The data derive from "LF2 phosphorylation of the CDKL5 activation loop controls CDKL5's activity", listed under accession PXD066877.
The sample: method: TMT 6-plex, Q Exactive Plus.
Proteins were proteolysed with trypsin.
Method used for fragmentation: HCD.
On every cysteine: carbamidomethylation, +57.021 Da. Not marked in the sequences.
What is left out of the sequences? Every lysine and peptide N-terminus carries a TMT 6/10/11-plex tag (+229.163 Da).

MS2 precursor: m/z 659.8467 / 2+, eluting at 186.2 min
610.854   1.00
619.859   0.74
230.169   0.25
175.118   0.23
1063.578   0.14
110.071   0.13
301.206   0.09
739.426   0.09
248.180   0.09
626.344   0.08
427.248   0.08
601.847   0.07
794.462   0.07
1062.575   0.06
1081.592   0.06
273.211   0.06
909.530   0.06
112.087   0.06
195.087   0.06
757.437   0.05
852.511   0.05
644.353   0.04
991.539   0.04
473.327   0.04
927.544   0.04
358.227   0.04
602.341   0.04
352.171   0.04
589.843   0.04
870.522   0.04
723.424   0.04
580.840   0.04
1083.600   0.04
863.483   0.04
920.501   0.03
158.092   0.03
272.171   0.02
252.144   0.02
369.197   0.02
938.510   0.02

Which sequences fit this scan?
1) AGS[Phospho]AGALIGHR: 99%

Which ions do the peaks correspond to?
610.85 is prec-H3PO4++ | 230.17 is cleaved tag | 175.12 is y(1) | 110.07 is immonium H | 301.21 is b(1) | 739.43 is b(7)-H3PO4 | 626.34 is b(6)-H3PO4 | 427.25 is b(3)-H3PO4 | 794.46 is y(8) | 273.21 is a(1) | 909.53 is b(9)-H3PO4 | 112.09 is immonium R-NH3 | 195.09 is int(GH) | 852.51 is b(8)-H3PO4 | 358.23 is b(2) | 352.17 is y(3)-NH3 | 723.42 is y(7) | 863.48 is y(9)-H3PO4 | 920.50 is y(10)-H3PO4 | 158.09 is y(1)-NH3 | 369.20 is y(3)

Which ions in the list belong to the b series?
b1 and b2.